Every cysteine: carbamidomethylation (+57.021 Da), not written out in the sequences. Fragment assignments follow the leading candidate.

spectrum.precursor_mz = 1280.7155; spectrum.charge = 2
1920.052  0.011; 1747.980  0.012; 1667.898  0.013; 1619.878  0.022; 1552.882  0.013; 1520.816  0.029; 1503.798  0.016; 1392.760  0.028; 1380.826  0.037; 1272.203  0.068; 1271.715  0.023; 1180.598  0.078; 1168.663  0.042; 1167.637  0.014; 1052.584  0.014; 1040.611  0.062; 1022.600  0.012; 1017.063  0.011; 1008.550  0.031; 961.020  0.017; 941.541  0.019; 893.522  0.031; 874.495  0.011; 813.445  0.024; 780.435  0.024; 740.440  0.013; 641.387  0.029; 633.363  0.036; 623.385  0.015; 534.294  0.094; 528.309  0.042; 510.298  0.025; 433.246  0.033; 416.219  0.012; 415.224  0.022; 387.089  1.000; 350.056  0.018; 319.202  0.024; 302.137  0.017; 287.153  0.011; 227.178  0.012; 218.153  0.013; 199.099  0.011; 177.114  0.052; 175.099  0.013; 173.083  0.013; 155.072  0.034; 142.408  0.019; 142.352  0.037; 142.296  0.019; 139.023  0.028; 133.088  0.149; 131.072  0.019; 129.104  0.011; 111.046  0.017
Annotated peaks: y2 (218.15) | y3 (319.20) | y4 (433.25) | y5 (534.29) | y6 (633.36) | y7 (780.44) | y8 (893.52) | y9 (1008.55) | y11 (1180.60) | y13 (1392.76) | y14 (1520.82) | y15 (1619.88) | y16 (1747.98) | y16^2 (874.50) | y19^2 (1017.06) | y20^2 (1052.58) | y22^2 (1167.64) | b2 (227.18) | b5 (528.31) | b8 (813.45) | b9 (941.54) | b10 (1040.61) | b11 (1168.66) | b13 (1380.83) | b15 (1552.88) | b16 (1667.90) | y1-H2O (129.10) | y4-NH3 (416.22) | y14-NH3 (1503.80) | b5-H2O (510.30) | b6-H2O (623.39) | b10-H2O (1022.60) | parent-H2O^2 (1271.72) | parent-NH3^2 (1272.20) | int TEA (302.14) | int LTEA (415.22)
First choice: LLTEALGDKVQLVGDDLFVTNTAK
Confidence: 0.99
Chemical formula: C114H190N28O38
Calculated monoisotopic mass: 2559.3796 Da
Share of listed intensity explained: 40%
Bonds covered: 16 of 23
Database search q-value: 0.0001
Species: Carnobacterium maltaromaticum
Order not fixed by the main ion series: T3-E4, L6-D8, L12-V13, G14-D15, A23-K24

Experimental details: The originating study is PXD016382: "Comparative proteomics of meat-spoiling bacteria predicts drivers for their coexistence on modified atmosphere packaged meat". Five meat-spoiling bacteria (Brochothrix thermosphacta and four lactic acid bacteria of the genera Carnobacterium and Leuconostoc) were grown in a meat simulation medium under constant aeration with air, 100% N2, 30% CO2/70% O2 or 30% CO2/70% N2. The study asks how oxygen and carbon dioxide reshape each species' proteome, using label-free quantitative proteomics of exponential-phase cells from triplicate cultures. Experimental condition: material: bacterial cells; medium: meat simulation medium; time: exponential growth phase. Digestion of the proteins employed trypsin. Peptides were fragmented with HCD and the spectra were recorded on Q Exactive HF-X.